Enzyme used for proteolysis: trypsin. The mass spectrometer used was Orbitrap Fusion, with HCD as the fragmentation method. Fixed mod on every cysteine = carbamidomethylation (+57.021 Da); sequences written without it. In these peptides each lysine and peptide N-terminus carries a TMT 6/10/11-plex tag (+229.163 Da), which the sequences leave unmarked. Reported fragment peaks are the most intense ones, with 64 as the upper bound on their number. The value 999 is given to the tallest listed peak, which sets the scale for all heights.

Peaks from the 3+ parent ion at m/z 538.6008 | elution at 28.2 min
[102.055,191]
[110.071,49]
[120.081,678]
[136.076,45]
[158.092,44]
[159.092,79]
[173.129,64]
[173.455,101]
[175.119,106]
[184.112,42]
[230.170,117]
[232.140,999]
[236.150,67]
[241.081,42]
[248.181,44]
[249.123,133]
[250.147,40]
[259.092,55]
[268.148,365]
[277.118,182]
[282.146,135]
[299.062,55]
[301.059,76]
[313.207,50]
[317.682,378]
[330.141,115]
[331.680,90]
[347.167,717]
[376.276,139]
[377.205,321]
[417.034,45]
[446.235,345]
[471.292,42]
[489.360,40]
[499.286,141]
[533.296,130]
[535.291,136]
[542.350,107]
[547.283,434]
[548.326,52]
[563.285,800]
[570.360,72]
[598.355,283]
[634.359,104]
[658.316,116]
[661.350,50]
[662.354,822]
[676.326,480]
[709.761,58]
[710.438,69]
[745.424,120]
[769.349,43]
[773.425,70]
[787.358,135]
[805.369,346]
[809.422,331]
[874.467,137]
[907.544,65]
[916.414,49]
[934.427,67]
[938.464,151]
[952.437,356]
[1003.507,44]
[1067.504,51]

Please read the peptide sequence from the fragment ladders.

Charge 3+ and m/z 538.6008 put the neutral mass of the precursor at 1612.781 Da.

The y series is read from the C-terminus and starts from water plus a proton (19.018):
y1 175.119: +156.101 = R
y2 232.140: +57.021 = G
y3 347.167: +115.027 = maybe D
y4 446.235: +99.068 = V
y5 547.283: +101.048 = T
y6 676.326: +129.043 = E
y7 805.369: +129.043 = E
y8 952.437: +147.068 = F
From the last y ion to the intact peptide (MH+): 661.35 = a stretch of undetermined residues

b series | from N-terminus | start H+ (1.007):
b1 377.205: +376.198 = M(+15.99) with the terminal +229.16
b2 563.285: +186.080 = W
b3 662.354: +99.069 = V
b4 809.422: +147.068 = F
b5 938.464: +129.042 = E
b6 1067.504: +129.040 = E

Together the steps give M(+15.99)WVFEETV[115.027 Da]GR, with each open stretch written as its mass.

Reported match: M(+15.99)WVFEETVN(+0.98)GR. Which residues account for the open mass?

Gap 115.027 -> N(+0.98) (115.027)
The peptide's calculated mass is 1612.776 Da.

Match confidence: almost certain, 99%
Interpreted peaks: 102.06 (Imm-E), 120.08 (Imm-F), 158.09 (y1-17), 159.09 (Imm-W), 175.12 (y1), 230.17 (intact tag), 232.14 (y2), 241.08 (internal-EE-18), 249.12 (internal-FE-28), 259.09 (internal-EE), 277.12 (internal-FE), 330.14 (y3-17), 347.17 (y3), 377.21 (b1), 446.24 (y4), 499.29 (b2-64), 535.29 (a2), 547.28 (y5), 563.29 (b2), 598.36 (b3-64), 634.36 (a3), 658.32 (y6-18), 662.35 (b3), 676.33 (y6), 745.42 (b4-64), 787.36 (y7-18), 805.37 (y7), 809.42 (b4), 874.47 (b5-64), 934.43 (y8-18), 938.46 (b5), 952.44 (y8), 1003.51 (b6-64), 1067.50 (b6)